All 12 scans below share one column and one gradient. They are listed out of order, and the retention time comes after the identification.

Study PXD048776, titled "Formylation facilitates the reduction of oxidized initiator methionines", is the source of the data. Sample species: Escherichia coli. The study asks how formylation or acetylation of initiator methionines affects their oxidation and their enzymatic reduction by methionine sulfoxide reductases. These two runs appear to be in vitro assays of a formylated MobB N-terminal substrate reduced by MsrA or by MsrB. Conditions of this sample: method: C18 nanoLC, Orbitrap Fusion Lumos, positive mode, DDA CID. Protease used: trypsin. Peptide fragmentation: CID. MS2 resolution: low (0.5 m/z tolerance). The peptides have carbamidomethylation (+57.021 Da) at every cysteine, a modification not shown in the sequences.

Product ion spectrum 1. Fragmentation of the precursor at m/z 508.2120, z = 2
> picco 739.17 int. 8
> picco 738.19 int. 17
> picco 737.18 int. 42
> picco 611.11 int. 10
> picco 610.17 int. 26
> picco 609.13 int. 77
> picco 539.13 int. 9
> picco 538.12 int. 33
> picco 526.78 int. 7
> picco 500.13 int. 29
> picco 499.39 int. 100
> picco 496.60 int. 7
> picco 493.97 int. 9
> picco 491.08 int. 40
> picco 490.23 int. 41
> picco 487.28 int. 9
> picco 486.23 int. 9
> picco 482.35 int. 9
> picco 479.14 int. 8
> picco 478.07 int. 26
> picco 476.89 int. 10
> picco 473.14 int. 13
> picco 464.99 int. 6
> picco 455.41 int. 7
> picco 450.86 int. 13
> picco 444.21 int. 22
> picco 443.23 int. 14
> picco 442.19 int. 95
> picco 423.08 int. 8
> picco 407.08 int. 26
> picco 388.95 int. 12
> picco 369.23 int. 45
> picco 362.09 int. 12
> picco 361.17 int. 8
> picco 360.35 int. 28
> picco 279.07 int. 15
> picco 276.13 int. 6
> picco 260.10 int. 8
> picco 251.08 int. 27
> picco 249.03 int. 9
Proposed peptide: DYQADM[+15.9949]TR (confidence 0.99)
Peaks accounted for:
* 276.13 = y2
* 423.08 = y3
* 538.12 = y4
* 609.13 = y5
* 737.18 = y6
* 369.23 = y6++
* 279.07 = b2
* 407.08 = b3
* 478.07 = b4
* 388.95 = b3-H2O
* 251.08 = a2
* 499.39 = prec-H2O++
* 479.14 = b4 isotope
* 539.13 = y4 isotope
* 610.17 = y5 isotope
* 738.19 = y6 isotope
tR = 19.9 min

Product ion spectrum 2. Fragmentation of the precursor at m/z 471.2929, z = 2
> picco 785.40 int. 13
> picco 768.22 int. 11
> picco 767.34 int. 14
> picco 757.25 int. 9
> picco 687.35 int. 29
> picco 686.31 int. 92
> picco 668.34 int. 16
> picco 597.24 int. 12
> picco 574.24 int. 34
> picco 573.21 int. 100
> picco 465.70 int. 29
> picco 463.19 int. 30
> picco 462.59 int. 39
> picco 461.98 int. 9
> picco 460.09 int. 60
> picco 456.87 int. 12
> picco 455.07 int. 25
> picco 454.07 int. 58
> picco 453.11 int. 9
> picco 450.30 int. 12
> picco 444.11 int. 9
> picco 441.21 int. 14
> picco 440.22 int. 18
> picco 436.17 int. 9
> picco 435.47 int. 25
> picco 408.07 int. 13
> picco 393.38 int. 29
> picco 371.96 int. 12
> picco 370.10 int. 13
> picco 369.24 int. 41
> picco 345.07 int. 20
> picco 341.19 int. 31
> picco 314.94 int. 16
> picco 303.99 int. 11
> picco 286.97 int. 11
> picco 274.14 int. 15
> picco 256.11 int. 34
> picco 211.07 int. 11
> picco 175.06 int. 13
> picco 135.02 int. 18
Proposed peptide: VGVIVEAVR (confidence 0.99)
Peaks accounted for:
* 175.06 = y1
* 274.14 = y2
* 345.07 = y3
* 573.21 = y5
* 686.31 = y6
* 785.40 = y7
* 393.38 = y7++
* 256.11 = b3
* 369.24 = b4
* 597.24 = b6
* 668.34 = b7
* 767.34 = b8
* 450.30 = b5-H2O
* 440.22 = a5
* 462.59 = prec-H2O++
* 463.19 = prec-NH3++
* 370.10 = b4 isotope
* 574.24 = y5 isotope
* 687.35 = y6 isotope
tR = 49.1 min

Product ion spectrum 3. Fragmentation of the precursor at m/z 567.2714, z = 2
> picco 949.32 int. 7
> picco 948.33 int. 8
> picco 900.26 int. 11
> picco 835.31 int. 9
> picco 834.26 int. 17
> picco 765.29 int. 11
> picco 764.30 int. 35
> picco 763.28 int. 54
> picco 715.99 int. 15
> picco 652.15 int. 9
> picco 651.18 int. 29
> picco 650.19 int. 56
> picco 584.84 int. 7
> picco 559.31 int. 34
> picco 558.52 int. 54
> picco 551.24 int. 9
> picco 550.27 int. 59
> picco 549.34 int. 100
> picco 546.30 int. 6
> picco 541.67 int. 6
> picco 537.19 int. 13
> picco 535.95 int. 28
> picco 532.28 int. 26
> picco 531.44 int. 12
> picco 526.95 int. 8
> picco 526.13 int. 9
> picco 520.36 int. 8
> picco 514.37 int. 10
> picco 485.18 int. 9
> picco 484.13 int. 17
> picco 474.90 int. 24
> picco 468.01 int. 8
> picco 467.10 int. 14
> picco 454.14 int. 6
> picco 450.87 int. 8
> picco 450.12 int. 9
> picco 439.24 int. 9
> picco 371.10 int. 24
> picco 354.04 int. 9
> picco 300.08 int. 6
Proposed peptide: ANNAINDM[+15.9949]VR (confidence 0.99)
Peaks accounted for:
* 650.19 = y5
* 763.28 = y6
* 834.26 = y7
* 948.33 = y8
* 474.90 = y8++
* 300.08 = b3
* 371.10 = b4
* 484.13 = b5
* 354.04 = b4-NH3
* 467.10 = b5-NH3
* 558.52 = prec-H2O++
* 651.18 = y5 isotope
* 835.31 = y7 isotope
tR = 26.3 min

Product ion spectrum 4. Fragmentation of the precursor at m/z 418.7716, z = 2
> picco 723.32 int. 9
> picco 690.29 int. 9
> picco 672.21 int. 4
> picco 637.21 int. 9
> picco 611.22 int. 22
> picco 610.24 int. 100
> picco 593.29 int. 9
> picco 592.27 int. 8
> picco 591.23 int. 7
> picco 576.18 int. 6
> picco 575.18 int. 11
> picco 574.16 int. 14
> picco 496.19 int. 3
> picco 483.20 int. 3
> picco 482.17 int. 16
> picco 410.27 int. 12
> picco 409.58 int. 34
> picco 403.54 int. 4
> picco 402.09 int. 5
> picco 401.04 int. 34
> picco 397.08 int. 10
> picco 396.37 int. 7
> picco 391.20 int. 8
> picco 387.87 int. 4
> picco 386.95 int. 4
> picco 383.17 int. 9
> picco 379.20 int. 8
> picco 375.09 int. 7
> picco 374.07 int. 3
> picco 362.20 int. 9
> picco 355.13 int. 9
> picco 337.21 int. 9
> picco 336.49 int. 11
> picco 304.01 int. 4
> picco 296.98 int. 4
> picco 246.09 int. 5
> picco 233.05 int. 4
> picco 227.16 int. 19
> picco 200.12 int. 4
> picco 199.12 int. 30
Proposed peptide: IIQVHVK (confidence 0.99)
Peaks accounted for:
* 246.09 = y2
* 383.17 = y3
* 482.17 = y4
* 610.24 = y5
* 723.32 = y6
* 362.20 = y6++
* 227.16 = b2
* 355.13 = b3
* 591.23 = b5
* 690.29 = b6
* 592.27 = y5-H2O
* 337.21 = b3-H2O
* 574.16 = b5-NH3
* 672.21 = b6-H2O
* 199.12 = a2
* 409.58 = prec-H2O++
* 483.20 = y4 isotope
* 611.22 = y5 isotope
tR = 30.5 min

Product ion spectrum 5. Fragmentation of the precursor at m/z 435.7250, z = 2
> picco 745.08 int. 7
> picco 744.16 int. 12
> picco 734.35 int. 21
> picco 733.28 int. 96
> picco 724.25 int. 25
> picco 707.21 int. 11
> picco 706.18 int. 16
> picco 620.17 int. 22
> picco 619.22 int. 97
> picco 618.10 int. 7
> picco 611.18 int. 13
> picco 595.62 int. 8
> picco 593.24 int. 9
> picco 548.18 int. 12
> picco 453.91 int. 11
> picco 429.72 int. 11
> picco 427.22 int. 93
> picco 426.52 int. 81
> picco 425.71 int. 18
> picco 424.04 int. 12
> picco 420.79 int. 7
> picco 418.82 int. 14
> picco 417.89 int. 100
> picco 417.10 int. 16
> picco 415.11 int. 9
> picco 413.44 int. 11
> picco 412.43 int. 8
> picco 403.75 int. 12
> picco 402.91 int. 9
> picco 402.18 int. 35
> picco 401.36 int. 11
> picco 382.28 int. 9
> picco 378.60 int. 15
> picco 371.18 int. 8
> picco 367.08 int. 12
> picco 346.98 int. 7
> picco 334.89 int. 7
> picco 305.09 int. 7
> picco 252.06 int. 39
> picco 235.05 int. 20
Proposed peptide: HNASNSLK (confidence 0.99)
Peaks accounted for:
* 548.18 = y5
* 619.22 = y6
* 733.28 = y7
* 367.08 = y7++
* 252.06 = b2
* 611.18 = b6
* 724.25 = b7
* 235.05 = b2-NH3
* 305.09 = b3-H2O
* 593.24 = b6-H2O
* 706.18 = b7-H2O
* 426.52 = prec-H2O++
* 620.17 = y6 isotope
* 734.35 = y7 isotope
tR = 15.6 min

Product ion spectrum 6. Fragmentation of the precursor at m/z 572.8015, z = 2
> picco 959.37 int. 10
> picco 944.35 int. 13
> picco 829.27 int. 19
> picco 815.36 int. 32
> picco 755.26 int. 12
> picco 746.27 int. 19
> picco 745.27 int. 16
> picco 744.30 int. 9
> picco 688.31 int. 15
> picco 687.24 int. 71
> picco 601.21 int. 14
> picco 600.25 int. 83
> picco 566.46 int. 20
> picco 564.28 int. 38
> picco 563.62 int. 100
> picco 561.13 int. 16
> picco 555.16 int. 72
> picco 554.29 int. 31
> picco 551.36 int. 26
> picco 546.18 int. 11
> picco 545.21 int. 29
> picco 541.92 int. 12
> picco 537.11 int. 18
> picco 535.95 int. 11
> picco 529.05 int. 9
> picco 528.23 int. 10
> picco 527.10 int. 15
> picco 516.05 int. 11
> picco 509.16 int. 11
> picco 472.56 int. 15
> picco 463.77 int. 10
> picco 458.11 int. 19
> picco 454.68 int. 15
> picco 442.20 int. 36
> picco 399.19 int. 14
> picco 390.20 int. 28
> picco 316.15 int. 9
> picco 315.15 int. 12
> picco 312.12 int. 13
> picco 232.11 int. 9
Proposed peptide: LSEQSPLGTGR (confidence 0.99)
Peaks accounted for:
* 232.11 = y2
* 390.20 = y4
* 600.25 = y6
* 687.24 = y7
* 815.36 = y8
* 944.35 = y9
* 458.11 = b4
* 545.21 = b5
* 755.26 = b7
* 312.12 = b3-H2O
* 527.10 = b5-H2O
* 563.62 = prec-H2O++
* 546.18 = b5 isotope
* 601.21 = y6 isotope
* 688.31 = y7 isotope
tR = 36.4 min

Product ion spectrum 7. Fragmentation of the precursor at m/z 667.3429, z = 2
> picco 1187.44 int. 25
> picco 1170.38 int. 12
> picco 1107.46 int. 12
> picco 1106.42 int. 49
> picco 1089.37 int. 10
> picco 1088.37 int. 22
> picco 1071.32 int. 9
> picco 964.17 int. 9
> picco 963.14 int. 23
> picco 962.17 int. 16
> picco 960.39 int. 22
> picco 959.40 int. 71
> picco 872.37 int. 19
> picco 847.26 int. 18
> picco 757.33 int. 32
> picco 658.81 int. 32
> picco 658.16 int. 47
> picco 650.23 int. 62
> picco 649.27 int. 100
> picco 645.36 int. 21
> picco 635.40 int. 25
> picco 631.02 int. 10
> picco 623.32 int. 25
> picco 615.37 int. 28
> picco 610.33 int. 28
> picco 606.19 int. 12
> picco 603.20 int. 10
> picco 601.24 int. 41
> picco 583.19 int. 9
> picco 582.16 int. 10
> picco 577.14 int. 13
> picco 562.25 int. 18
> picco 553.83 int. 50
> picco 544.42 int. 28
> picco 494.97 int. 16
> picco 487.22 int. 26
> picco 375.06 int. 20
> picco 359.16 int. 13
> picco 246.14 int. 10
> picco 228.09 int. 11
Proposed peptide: NLM[+15.9949]SDGNVQIVK (confidence 0.99)
Peaks accounted for:
* 246.14 = y2
* 359.16 = y3
* 487.22 = y4
* 757.33 = y7
* 872.37 = y8
* 959.40 = y9
* 1106.42 = y10
* 553.83 = y10++
* 610.33 = y11++
* 375.06 = b3
* 577.14 = b5
* 847.26 = b8
* 1088.37 = b10
* 1187.44 = b11
* 601.24 = y11-H2O++
* 1071.32 = b10-NH3
* 1170.38 = b11-NH3
* 606.19 = a6
* 228.09 = b2 or y2-H2O
* 658.16 = prec-H2O++
* 960.39 = y9 isotope
* 1107.46 = y10 isotope
tR = 42.3 min

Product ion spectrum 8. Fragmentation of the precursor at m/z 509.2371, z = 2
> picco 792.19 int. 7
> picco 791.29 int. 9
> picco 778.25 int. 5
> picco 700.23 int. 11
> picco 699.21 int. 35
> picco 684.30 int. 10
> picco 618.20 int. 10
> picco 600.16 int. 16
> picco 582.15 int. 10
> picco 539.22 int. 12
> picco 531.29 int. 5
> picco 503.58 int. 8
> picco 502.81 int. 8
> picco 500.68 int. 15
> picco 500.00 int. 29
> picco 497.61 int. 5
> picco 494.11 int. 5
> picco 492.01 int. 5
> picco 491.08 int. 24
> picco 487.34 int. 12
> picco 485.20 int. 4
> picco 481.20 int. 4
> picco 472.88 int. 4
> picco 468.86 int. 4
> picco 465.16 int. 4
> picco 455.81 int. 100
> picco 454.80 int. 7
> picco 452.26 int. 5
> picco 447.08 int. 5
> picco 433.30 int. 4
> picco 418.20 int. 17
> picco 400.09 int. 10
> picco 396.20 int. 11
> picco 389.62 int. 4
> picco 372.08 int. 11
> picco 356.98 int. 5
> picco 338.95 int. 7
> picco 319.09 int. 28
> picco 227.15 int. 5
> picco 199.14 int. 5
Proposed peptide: [-17.0265]-QQCSLVDGK (confidence 0.99)
Peaks accounted for:
* 319.09 = y3
* 418.20 = y4
* 531.29 = y5
* 618.20 = y6
* 778.25 = y7
* 389.62 = y7++
* 400.09 = b3
* 600.16 = b5
* 699.21 = b6
* 582.15 = b5-H2O
* 372.08 = a3
* 500.00 = prec-H2O++
* 700.23 = b6 isotope
tR = 38.0 min

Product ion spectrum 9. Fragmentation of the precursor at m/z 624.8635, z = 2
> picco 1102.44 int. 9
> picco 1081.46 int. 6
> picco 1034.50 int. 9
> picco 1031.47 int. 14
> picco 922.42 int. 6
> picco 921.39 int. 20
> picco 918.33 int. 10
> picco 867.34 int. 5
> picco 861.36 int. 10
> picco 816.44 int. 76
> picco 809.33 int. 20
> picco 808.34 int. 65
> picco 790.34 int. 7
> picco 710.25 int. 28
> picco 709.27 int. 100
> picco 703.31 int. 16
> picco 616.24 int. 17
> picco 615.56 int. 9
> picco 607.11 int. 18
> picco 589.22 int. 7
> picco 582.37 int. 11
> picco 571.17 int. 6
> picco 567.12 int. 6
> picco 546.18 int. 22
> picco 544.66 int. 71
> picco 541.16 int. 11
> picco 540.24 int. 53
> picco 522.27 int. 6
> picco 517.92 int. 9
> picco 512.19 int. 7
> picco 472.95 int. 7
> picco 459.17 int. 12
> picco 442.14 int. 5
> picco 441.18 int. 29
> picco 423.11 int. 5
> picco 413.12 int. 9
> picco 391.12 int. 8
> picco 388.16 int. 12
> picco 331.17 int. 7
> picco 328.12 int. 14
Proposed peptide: VDLLVYSAGIAK (confidence 0.99)
Peaks accounted for:
* 331.17 = y3
* 388.16 = y4
* 459.17 = y5
* 546.18 = y6
* 709.27 = y7
* 808.34 = y8
* 921.39 = y9
* 1034.50 = y10
* 517.92 = y10++
* 328.12 = b3
* 441.18 = b4
* 540.24 = b5
* 703.31 = b6
* 861.36 = b8
* 918.33 = b9
* 1031.47 = b10
* 1102.44 = b11
* 423.11 = b4-H2O
* 522.27 = b5-H2O
* 413.12 = a4
* 512.19 = a5
* 615.56 = prec-H2O++
* 541.16 = b5 isotope
* 710.25 = y7 isotope
* 809.33 = y8 isotope
* 922.42 = y9 isotope
tR = 78.9 min

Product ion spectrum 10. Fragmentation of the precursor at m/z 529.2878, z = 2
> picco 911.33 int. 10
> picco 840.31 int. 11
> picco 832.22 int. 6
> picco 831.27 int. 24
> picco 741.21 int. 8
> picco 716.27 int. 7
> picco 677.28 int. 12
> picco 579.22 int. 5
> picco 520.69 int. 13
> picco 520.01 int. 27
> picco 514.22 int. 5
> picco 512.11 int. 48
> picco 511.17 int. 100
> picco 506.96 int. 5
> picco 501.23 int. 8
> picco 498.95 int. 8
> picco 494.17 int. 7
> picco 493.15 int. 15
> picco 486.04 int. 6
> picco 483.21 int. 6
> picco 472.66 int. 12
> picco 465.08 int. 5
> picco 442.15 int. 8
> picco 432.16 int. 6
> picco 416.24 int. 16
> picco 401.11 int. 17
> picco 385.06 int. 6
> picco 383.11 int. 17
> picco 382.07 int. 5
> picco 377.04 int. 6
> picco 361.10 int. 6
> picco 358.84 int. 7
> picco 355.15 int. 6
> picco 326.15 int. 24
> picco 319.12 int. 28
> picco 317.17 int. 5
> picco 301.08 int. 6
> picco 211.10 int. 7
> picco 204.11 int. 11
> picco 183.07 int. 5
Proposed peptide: ILDHFDAVK (confidence 0.99)
Peaks accounted for:
* 317.17 = y3
* 432.16 = y4
* 579.22 = y5
* 716.27 = y6
* 358.84 = y6++
* 831.27 = y7
* 416.24 = y7++
* 472.66 = y8++
* 741.21 = b6
* 911.33 = b8
* 520.01 = prec-H2O++
* 832.22 = y7 isotope
tR = 45.0 min

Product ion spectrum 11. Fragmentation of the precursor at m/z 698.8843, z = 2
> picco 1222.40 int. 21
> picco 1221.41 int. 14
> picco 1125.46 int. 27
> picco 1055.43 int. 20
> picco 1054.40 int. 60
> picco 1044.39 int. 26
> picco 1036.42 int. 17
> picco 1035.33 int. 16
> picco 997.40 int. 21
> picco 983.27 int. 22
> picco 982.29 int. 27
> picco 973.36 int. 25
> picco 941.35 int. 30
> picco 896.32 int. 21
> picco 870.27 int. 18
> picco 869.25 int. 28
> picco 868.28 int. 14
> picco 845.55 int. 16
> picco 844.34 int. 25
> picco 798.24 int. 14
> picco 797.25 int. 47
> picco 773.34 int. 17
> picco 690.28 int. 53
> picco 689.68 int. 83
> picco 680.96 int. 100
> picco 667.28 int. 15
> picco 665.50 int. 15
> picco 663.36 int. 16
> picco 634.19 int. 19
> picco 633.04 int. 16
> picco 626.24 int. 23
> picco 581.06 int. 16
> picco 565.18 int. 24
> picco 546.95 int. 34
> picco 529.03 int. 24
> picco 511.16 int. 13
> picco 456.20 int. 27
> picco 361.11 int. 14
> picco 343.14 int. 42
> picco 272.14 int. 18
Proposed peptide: APLAAEAM[+15.9949]GIIAPR (confidence 0.99)
Peaks accounted for:
* 272.14 = y2
* 343.14 = y3
* 456.20 = y4
* 626.24 = y6
* 773.34 = y7
* 844.34 = y8
* 973.36 = y9
* 1044.39 = y10
* 663.36 = y13++
* 941.35 = b10
* 1054.40 = b11
* 1125.46 = b12
* 1222.40 = b13
* 1036.42 = b11-H2O
* 689.68 = prec-H2O++
* 1055.43 = b11 isotope
tR = 65.1 min

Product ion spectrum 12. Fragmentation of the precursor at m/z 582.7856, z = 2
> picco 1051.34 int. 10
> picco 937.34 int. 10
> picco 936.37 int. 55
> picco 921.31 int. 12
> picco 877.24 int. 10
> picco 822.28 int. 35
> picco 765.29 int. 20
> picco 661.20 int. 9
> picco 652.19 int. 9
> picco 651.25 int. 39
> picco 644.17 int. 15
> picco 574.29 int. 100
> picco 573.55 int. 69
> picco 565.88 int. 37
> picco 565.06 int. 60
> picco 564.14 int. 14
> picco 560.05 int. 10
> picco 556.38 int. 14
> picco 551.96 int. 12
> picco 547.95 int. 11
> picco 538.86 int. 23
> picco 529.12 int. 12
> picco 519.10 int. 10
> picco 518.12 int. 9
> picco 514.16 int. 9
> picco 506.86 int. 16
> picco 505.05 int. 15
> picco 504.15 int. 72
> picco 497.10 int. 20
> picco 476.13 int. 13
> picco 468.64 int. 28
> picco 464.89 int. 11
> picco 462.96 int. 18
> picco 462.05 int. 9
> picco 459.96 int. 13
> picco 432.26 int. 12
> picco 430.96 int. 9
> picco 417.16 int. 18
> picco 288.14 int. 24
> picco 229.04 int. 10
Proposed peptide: LDNGNFSELR (confidence 0.99)
Peaks accounted for:
* 288.14 = y2
* 417.16 = y3
* 504.15 = y4
* 651.25 = y5
* 765.29 = y6
* 822.28 = y7
* 936.37 = y8
* 468.64 = y8++
* 1051.34 = y9
* 229.04 = b2
* 514.16 = b5
* 661.20 = b6
* 877.24 = b8
* 497.10 = b5-NH3
* 644.17 = b6-NH3
* 573.55 = prec-H2O++
* 505.05 = y4 isotope
* 652.19 = y5 isotope
* 937.34 = y8 isotope
tR = 48.8 min